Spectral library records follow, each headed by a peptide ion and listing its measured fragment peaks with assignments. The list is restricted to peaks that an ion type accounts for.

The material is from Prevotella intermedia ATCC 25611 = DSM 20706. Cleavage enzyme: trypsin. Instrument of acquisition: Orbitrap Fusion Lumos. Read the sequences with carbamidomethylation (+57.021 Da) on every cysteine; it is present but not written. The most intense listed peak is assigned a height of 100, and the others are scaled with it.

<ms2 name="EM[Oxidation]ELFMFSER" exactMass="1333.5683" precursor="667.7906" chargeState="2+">
<mz_array>102.055 120.080 175.119 213.087 217.082 251.120 259.074 261.159 277.085 279.116 287.135 304.162 342.128 374.167 388.117 390.169 390.201 391.194 406.127 491.216 501.200 519.212 521.235 538.261 648.268 651.287 652.275 816.369 929.453 1040.486 1058.495</mz_array>
<intensity_array>6 8 18 13 2 4 67 2 17 4 4 3 5 4 68 4 3 29 13 3 23 2 7 43 5 4 4 100 32 6 44</intensity_array>
<annotation>"a1" "imm. F" "y1" "b2-CH4SO" "SE internal" "FM-CO internal" "b2-H2O" "LF internal" "b2" "FM internal" "y2-NH3" "y2" "b3-CH4SO" "y3-NH3" "b3-H2O" "M[Oxidation]EL internal" "ELF internal" "y3" "b3" "a4" "b4-H2O" "b4" "y4-NH3" "y4" "b5-H2O" "y5-H2O" "y5-NH3" "y6" "y7" "y8-H2O" "y8"</annotation>
</ms2>
Match confidence: 0.99

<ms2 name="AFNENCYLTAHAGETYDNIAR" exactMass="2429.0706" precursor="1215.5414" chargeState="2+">
<mz_array>175.118 191.117 219.112 244.092 246.156 275.080 333.155 358.135 438.144 462.198 473.283 518.164 559.215 576.238 588.309 623.794 709.835 719.241 736.270 751.369 852.419 882.307 899.335 981.457 995.393 1038.483 1049.470 1095.457 1106.481 1109.519 1184.499 1206.534 1229.553 1246.578 1293.571 1317.614 1321.562 1392.595 1400.657 1418.662 1531.745 1694.808 1854.828 1957.798 1968.879</mz_array>
<intensity_array>22 11 9 16 11 8 11 10 5 8 92 8 9 14 12 9 4 7 14 8 31 5 6 11 5 77 4 5 6 89 5 11 5 100 6 74 13 9 7 90 42 23 12 6 6</intensity_array>
<annotation>"y1" "a2" "b2" "NE internal" "y2" "NC internal" "b3" "NEN internal" "NCY internal" "b4" "y4" "NENC internal" "b5-NH3" "b5" "y5" "y11++" "y13++" "b6-NH3" "b6" "y6" "y7" "b7-NH3" "b7" "y8" "b8-NH3" "y9" "y18++" "b9-H2O" "y19++" "y10" "b10" "prec-H2O++" "y11-NH3" "y11" "a11" "y12" "b11" "b12" "y13-H2O" "y13" "y14" "y15" "y16" "b17" "y17"</annotation>
</ms2>
Match confidence: 0.99

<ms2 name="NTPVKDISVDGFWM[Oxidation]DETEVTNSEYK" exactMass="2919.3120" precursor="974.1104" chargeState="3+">
<mz_array>120.080 129.102 130.086 136.075 147.112 159.091 188.103 201.123 216.098 229.118 263.069 310.176 325.223 440.250 449.147 526.251 640.292 655.340 741.341 840.409 951.440 954.521 969.452 1070.501 1126.579 1181.537 1199.542 1245.641 1273.632 1314.567 1397.596 1398.603 1461.607</mz_array>
<intensity_array>45 28 10 22 17 100 32 28 30 31 13 31 14 13 12 22 21 11 67 37 10 14 38 43 10 14 17 15 21 45 11 15 21</intensity_array>
<annotation>"imm. F" "y1-H2O" "y1-NH3" "imm. Y" "y1" "imm. W" "a2" "IS internal" "b2" "DI internal" "M[Oxidation]D internal" "y2" "PVK internal" "PVKD internal" "WM[Oxidation]D internal" "y4" "y5" "b6" "y6" "y7" "y8-H2O" "b9" "y8" "y9" "b11" "y10-H2O" "y10" "a12" "b12" "y11" "y12-CH4SO" "y12-CH4SO M+1" "y12"</annotation>
</ms2>
Match confidence: 0.99

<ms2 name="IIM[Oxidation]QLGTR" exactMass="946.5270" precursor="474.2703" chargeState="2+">
<mz_array>86.096 101.071 175.119 199.180 227.175 261.127 276.101 329.187 333.188 361.187 385.730 389.186 409.214 417.729 442.270 446.272 502.271 557.305 574.331 657.368 721.366 770.451 834.451</mz_array>
<intensity_array>100 4 15 80 23 4 12 5 35 12 9 5 4 11 6 27 5 12 50 86 79 17 16</intensity_array>
<annotation>"imm. L/I" "imm. Q" "y1" "a2" "b2" "IM[Oxidation] internal" "M[Oxidation]Q internal" "y6-CH4SO++" "y3" "y6++" "y7-CH4SO++" "IM[Oxidation]Q internal" "y7-NH3++" "y7++" "prec-CH4SO++" "y4" "b4" "y5-NH3" "y5" "y6-CH4SO" "y6" "y7-CH4SO" "y7"</annotation>
</ms2>
Match confidence: 0.99